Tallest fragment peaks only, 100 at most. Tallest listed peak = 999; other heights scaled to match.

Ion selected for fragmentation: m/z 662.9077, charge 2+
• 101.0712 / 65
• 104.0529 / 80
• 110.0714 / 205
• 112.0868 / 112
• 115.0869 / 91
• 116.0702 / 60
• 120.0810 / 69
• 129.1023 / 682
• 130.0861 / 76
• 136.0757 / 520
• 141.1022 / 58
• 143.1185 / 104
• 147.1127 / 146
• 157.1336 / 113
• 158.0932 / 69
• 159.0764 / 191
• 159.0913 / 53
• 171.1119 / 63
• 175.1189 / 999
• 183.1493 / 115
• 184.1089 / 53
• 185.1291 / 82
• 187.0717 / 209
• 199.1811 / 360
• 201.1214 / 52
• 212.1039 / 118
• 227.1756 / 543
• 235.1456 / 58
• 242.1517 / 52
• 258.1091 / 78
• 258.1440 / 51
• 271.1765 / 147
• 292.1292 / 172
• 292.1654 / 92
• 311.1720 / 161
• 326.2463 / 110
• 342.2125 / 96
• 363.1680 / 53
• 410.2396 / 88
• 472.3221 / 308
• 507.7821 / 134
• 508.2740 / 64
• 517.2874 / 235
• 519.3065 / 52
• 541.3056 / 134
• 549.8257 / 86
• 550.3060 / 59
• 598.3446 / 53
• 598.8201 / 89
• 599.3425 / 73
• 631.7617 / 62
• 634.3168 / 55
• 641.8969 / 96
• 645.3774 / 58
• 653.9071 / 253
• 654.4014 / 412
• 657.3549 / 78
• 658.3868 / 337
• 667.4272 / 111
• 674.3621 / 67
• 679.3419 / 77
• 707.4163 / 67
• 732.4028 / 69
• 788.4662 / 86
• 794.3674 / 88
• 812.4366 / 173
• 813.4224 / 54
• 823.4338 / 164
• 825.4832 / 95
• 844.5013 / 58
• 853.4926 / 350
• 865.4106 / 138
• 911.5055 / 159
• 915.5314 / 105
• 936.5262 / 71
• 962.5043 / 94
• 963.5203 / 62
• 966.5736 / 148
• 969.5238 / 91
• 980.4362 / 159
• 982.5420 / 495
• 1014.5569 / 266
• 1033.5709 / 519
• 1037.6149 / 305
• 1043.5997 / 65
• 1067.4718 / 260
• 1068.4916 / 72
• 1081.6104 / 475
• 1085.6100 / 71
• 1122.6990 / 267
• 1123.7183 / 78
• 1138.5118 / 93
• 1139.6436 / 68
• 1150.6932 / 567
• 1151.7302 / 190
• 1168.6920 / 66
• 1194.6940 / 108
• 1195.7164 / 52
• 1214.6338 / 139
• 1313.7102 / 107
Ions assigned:
175.1189 → y1
472.3221 → y4
658.3868 → y6
549.8257 → y10^2
227.1756 → b2
326.2463 → b3
667.4272 → b6
853.4926 → b8
966.5736 → b9
1037.6149 → b10
519.3065 → b10^2
1150.6932 → b11
158.0932 → y1-NH3
271.1765 → y2-NH3
342.2125 → y3-NH3
911.5055 → y8-NH3
982.5420 → y9-NH3
1081.6104 → y10-NH3
541.3056 → y10-NH3^2
1194.6940 → y11-NH3
707.4163 → b7-NH3
199.1811 → a2
1122.6990 → a11
653.9071 → precursor-H2O^2
654.4014 → precursor-NH3^2
143.1185 → VA-CO internal
157.1336 → IA-CO internal
159.0764 → GE-CO internal
171.1119 → VA internal
185.1291 → IA internal
187.0717 → GE internal
112.0868 → immonium R-NH3
Peptide candidates:
#1 ILVANRGEIALR - 0.99
Formula: C58H105N19O16 | Explained intensity: 49% | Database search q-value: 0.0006 | Protein match: Pyruvate carboxylase (Celly_2420, F0RHH1) | Observed mass: 1323.801 Da

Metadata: The study's record names Cellulophaga lytica and Pseudosulfitobacter pseudonitzschiae. Experimental condition: material: cells from agar colonies; medium: RMAR agar (1.2% agar). Digestion: trypsin. How were the spectra acquired? On Orbitrap Exploris 480, using HCD.